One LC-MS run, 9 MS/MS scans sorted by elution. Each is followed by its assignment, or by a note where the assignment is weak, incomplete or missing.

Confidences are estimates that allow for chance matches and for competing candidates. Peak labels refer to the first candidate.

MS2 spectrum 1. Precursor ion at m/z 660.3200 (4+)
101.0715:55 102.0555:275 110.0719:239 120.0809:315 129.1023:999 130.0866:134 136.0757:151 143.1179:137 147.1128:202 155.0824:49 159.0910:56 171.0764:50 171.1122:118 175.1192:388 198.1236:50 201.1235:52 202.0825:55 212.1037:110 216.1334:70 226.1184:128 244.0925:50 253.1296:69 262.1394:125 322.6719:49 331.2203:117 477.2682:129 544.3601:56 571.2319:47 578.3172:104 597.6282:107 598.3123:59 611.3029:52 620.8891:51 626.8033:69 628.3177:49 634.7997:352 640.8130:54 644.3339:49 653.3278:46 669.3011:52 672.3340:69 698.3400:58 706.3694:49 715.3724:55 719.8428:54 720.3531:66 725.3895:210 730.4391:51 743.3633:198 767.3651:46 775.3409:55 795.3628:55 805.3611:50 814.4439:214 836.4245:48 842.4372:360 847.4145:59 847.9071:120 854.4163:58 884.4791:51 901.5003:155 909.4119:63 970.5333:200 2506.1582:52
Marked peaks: {"147.1128": "y1", "262.1394": "y2", "477.2682": "y4", "578.3172": "y5", "725.3895": "y6", "854.4163": "y7", "672.3340": "b6", "743.3633": "b7", "842.4372": "b8", "970.5333": "b9", "706.3694": "b13²⁺", "129.1023": "y1-H2O", "130.0866": "y1-NH3", "836.4245": "y7-H2O", "644.3339": "a6", "715.3724": "a7", "814.4439": "a8", "102.0555": "imm(E)", "120.0809": "imm(F)"}
Sequences that fit:
1) ADRETVAVKPTENNEEEFTSKDK as its M+1 isotope 50%
2) ADRETVAVKPTENN(deam)EEEFTSKDK 35%
3) ADRETVAVKPTEN(deam)NEEEFTSKDK 5%
Organism: Homo sapiens

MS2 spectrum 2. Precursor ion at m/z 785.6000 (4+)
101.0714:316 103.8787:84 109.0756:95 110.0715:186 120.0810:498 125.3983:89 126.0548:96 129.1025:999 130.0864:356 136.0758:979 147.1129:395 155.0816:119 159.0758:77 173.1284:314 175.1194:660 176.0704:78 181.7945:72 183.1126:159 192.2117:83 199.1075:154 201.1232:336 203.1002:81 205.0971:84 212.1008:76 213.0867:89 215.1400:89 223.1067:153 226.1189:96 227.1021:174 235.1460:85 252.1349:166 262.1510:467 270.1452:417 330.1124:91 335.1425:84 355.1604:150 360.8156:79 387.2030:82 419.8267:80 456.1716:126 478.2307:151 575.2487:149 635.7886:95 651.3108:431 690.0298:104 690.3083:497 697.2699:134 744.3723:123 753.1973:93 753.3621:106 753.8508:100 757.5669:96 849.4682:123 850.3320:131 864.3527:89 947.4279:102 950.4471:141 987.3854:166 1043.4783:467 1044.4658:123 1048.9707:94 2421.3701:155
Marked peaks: {"175.1194": "y1", "262.1510": "y2", "478.2307": "y4", "690.3083": "y6", "850.3320": "y7", "987.3854": "y8", "1043.4783": "y18²⁺", "201.1232": "b2", "575.2487": "y5-H2O", "183.1126": "b2-H2O", "270.1452": "b3-H2O", "173.1284": "a2", "159.0758": "internal AS", "199.1075": "internal PE-CO", "213.0867": "internal PD", "215.1400": "internal TI", "227.1021": "internal PE", "110.0715": "imm(H)", "120.0810": "imm(F)", "136.0758": "imm(Y)"}
Sequences that fit:
1) ISSYPEDN(deam)FPDEEKASTIKHC(cam)PDSESR 85%
2) ISSYPEDNFPDEEKASTIKHC(cam)PDSESR as its M+1 isotope 5%
Either deamidation, or the instrument picked a heavier isotope.
Modifications: deamidation on N8 and carbamidomethylation on C21; Precursor mass error: -0.5 ppm; Organism: Homo sapiens

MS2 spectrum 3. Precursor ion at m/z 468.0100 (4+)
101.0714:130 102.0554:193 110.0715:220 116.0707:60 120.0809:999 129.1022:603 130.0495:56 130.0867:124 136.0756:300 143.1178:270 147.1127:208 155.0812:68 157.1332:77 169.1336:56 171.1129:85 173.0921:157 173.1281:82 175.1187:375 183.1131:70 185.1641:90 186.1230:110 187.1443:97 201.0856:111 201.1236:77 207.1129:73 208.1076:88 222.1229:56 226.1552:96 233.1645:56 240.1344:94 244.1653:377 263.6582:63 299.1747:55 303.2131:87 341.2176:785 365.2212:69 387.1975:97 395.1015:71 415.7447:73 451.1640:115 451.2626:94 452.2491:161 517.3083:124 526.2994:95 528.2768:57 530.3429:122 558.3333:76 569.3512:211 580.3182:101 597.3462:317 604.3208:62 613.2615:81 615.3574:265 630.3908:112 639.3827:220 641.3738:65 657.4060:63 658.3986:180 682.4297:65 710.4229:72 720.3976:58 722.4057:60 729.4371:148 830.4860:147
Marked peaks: {"175.1187": "y1", "303.2131": "y2", "530.3429": "y4", "658.3986": "y5", "729.4371": "y6", "365.2212": "y6²⁺", "830.4860": "y7", "415.7447": "y7²⁺", "263.6582": "b4²⁺", "597.3462": "b5", "299.1747": "b5²⁺", "710.4229": "b6", "641.3738": "y5-NH3", "101.0714": "a1", "569.3512": "a5", "102.0554": "imm(E)"}
Sequences that fit:
1) QRIQALAEETAQNLKR 90%
Modifications: none; Precursor mass error: -6.4 ppm; Organism: Homo sapiens

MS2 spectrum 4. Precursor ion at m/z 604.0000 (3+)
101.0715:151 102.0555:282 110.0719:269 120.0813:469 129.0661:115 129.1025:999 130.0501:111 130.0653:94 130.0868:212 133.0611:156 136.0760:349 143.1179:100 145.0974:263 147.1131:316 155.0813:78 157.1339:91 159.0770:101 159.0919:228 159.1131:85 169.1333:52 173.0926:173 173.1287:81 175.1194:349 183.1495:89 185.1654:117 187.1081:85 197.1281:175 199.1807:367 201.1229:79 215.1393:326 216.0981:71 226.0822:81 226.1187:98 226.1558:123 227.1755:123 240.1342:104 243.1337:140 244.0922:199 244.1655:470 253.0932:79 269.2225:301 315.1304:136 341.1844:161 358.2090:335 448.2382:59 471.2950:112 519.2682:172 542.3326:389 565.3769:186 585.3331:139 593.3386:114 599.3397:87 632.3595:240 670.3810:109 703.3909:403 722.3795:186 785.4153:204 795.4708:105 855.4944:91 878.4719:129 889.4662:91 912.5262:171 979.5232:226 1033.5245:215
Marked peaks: {"147.1131": "y1", "244.1655": "y2", "358.2090": "y3", "471.2950": "y4", "542.3326": "y5", "785.4153": "y7", "243.1337": "b2", "129.1025": "y1-H2O", "130.0868": "y1-NH3", "226.1558": "y2-H2O", "341.1844": "y3-NH3", "565.3769": "b5-H2O", "102.0555": "a1", "215.1393": "a2", "315.1304": "internal AN(deam)Q", "101.0715": "imm(Q)"}
Sequences that fit:
1) ELIKVLEEAN(deam)QAINPK 80%
2) ELIKVLEEANQ(deam)AINPK 10%
These differ only in where the modification sits.
Organism: Homo sapiens

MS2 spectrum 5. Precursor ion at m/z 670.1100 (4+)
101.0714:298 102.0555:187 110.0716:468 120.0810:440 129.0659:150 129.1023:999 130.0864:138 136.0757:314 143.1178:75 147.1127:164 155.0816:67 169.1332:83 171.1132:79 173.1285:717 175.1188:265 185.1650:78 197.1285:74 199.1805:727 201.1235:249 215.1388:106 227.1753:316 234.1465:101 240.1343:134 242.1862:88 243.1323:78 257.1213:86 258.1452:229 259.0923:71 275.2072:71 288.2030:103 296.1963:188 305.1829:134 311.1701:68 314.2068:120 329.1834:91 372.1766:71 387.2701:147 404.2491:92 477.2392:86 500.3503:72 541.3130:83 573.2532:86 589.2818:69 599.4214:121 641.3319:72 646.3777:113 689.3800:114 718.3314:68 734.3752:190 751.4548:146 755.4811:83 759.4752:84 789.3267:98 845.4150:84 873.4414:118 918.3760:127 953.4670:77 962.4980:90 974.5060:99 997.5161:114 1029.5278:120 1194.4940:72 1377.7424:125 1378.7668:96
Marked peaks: {"147.1127": "y1", "234.1465": "y2", "305.1829": "y3", "404.2491": "y4", "541.3130": "y5", "751.4548": "y7", "1377.7424": "y13", "689.3800": "y13²⁺", "997.5161": "y18²⁺", "227.1753": "b2", "314.2068": "b3", "129.1023": "y1-H2O", "130.0864": "y1-NH3", "953.4670": "y17-NH3²⁺", "296.1963": "b3-H2O", "641.3319": "b12-H2O²⁺", "199.1805": "a2", "240.1343": "internal SLG-H2O", "258.1452": "internal SLG", "329.1834": "internal SLGA", "101.0714": "imm(Q)", "102.0555": "imm(E)", "110.0716": "imm(H)", "120.0810": "imm(F)"}
Sequences that fit:
1) LLSLGAQANFFHPEKGNTPLHVASK as its M+1 isotope 50%
2) LLSLGAQ(deam)ANFFHPEKGNTPLHVASK 25%
3) LLSLGAQAN(deam)FFHPEKGNTPLHVASK 15%
Organism: Homo sapiens

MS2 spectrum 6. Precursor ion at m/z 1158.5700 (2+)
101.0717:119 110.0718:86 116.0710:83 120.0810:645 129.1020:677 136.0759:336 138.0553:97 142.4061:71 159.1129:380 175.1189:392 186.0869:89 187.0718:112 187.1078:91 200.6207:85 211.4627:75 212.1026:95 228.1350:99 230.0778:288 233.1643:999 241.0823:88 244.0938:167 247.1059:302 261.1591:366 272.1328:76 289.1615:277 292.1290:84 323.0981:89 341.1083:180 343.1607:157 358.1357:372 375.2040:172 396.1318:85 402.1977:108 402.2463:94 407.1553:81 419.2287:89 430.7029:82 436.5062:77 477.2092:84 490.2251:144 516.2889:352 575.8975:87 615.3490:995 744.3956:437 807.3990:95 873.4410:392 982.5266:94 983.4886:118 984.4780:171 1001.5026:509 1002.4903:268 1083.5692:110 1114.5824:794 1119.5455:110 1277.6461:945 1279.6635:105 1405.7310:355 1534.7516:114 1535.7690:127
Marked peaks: {"175.1189": "y1", "289.1615": "y2", "402.2463": "y3", "516.2889": "y4", "615.3490": "y5", "744.3956": "y6", "873.4410": "y7", "1001.5026": "y8", "1114.5824": "y9", "1277.6461": "y10", "1405.7310": "y11", "261.1591": "b2", "375.2040": "b3", "490.2251": "b4", "272.1328": "y2-NH3", "983.4886": "y8-H2O", "984.4780": "y8-NH3", "233.1643": "a2", "228.1350": "internal IN", "230.0778": "internal ND", "244.0938": "internal DQ", "292.1290": "internal QY", "343.1607": "internal IND", "358.1357": "internal NDQ", "407.1553": "internal DQY", "101.0717": "imm(Q)", "120.0810": "imm(F)", "136.0759": "imm(Y)"}
Sequences that fit:
1) FINDQYEKYLQEEVNINR as its M+1 isotope 90%
Modifications: none; Organism: Homo sapiens

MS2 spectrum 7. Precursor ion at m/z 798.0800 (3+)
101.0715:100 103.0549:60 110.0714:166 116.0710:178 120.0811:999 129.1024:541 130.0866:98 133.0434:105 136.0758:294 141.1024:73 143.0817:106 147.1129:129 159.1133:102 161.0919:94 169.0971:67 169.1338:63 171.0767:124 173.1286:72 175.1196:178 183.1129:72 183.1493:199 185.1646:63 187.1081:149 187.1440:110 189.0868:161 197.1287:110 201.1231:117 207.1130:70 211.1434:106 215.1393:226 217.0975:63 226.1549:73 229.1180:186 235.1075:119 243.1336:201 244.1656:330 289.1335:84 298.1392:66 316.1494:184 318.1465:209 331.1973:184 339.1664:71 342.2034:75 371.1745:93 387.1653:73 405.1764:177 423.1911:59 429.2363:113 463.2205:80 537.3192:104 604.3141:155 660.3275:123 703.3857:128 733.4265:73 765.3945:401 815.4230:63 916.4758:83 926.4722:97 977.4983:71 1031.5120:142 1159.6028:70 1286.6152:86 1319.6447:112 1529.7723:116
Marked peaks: {"147.1129": "y1", "244.1656": "y2", "331.1973": "y3", "604.3141": "y5", "703.3857": "y6", "1031.5120": "y9", "1159.6028": "y10", "1319.6447": "y11", "660.3275": "y11²⁺", "1529.7723": "y13", "765.3945": "y13²⁺", "189.0868": "b2", "423.1911": "b4", "129.1024": "y1-H2O", "130.0866": "y1-NH3", "226.1549": "y2-H2O", "171.0767": "b2-H2O", "318.1465": "b3-H2O", "405.1764": "b4-H2O", "161.0919": "a2", "159.1133": "internal SV-CO", "169.0971": "internal SV-H2O", "169.1338": "internal VP-CO", "173.1286": "internal LS-CO", "183.1129": "internal LS-H2O", "183.1493": "internal PI-CO", "187.1081": "internal SV", "197.1287": "internal VP", "201.1231": "internal LS", "207.1130": "internal FS-CO", "211.1434": "internal PI", "215.1393": "internal EI-CO", "217.0975": "internal FS-H2O", "229.1180": "internal VE", "235.1075": "internal FS", "243.1336": "internal EI", "289.1335": "internal C(cam)K", "298.1392": "internal SVE-H2O", "316.1494": "internal SVE", "342.2034": "internal VEI", "371.1745": "internal PIC(cam)", "429.2363": "internal SVEI", "463.2205": "internal FSVE", "120.0811": "imm(F)", "133.0434": "imm(C(cam))"}
Sequences that fit:
1) STFSVEIVPIC(cam)KDNVVC(cam)LSPK 99%
Modifications: carbamidomethylation on C11 and carbamidomethylation on C17; Precursor mass error: +0.2 ppm; Organism: Homo sapiens

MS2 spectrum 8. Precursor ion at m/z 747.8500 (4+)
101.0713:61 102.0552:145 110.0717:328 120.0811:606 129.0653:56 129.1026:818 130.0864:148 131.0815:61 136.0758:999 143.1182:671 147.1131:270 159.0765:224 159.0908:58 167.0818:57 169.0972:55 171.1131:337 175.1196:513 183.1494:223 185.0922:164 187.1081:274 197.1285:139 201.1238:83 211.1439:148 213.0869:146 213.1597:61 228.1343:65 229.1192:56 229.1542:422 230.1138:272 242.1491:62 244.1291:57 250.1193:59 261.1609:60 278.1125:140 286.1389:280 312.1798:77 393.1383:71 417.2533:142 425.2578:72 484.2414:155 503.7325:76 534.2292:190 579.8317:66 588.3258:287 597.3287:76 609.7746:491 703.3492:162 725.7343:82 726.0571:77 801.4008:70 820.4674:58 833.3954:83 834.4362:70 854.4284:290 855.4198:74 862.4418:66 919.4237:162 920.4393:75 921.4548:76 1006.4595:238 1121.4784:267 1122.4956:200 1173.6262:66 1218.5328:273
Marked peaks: {"175.1196": "y1", "312.1798": "y2", "425.2578": "y3", "588.3258": "y4", "703.3492": "y5", "919.4237": "y7", "1006.4595": "y8", "503.7325": "y8²⁺", "1121.4784": "y9", "1218.5328": "y10", "609.7746": "y10²⁺", "171.1131": "b2", "286.1389": "b3", "1122.4956": "y18-NH3²⁺", "143.1182": "a2", "185.0922": "internal PN(deam)-CO", "201.1238": "internal LD-CO", "213.0869": "internal PN(deam)", "213.1597": "internal VI", "228.1343": "internal IN", "229.1192": "internal LD", "250.1193": "internal NY-CO", "278.1125": "internal NY", "393.1383": "internal NYD", "102.0552": "imm(E)", "110.0717": "imm(H)", "120.0811": "imm(F)", "136.0758": "imm(Y)"}
Sequences that fit:
1) GLDVEDVKFVINYDYPN(deam)SSEDYIHR 90%
Modifications: deamidation on N17; Precursor mass error: -3.9 ppm; Organism: Homo sapiens

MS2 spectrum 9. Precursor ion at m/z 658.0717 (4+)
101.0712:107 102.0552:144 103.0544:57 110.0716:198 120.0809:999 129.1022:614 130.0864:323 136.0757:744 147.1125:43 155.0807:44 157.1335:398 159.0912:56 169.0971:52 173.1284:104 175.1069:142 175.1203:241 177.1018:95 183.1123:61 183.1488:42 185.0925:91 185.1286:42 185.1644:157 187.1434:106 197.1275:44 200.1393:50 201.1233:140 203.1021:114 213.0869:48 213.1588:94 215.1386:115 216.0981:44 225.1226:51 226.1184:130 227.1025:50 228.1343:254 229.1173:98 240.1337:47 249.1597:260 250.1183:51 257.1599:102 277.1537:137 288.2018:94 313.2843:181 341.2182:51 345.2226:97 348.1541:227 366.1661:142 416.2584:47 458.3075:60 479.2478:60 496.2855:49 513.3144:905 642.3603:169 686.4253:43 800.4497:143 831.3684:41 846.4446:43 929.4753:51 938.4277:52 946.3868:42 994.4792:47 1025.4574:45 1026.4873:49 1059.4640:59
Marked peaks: {"175.1203": "y1", "288.2018": "y2", "416.2584": "y3", "513.3144": "y4", "257.1599": "y4²⁺", "642.3603": "y5", "846.4446": "y7", "1026.4873": "y17²⁺", "203.1021": "b2", "366.1661": "b3", "479.2478": "b4", "994.4792": "b17²⁺", "496.2855": "y4-NH3", "185.0925": "b2-H2O", "348.1541": "b3-H2O", "175.1069": "a2", "185.1644": "internal LV-CO", "201.1233": "internal LD-CO", "213.1588": "internal LV", "226.1184": "internal PQ", "227.1025": "internal EP", "229.1173": "internal LD", "249.1597": "internal YL-CO", "277.1537": "internal YL", "101.0712": "imm(Q)", "102.0552": "imm(E)", "120.0809": "imm(F)", "136.0757": "imm(Y)"}
Sequences that fit:
1) TTYLVLDEADRMLDM(ox)GFEPQIR 60%
2) TTYLVLDEADRM(ox)LDMGFEPQIR 30%
These differ only in where the modification sits.
Organism: Homo sapiens

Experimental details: The sample analysed here came from Homo sapiens. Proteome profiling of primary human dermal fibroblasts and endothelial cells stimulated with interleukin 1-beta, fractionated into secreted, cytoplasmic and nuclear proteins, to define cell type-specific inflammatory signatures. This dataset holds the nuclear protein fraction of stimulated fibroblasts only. Interleukin 1-beta stimulated fibroblasts fractionated into nuclear proteins; bottom-up digestion, data-dependent LC-MS/MS on a Q Exactive Orbitrap, MaxQuant label-free quantification. The sample: material: fibroblast cells; treatment: interleukin 1-beta; extract: nuclear protein fraction; method: data-dependent LC-MS/MS, Q Exactive, label-free. Cleavage enzyme: trypsin. Fragmentation type: HCD.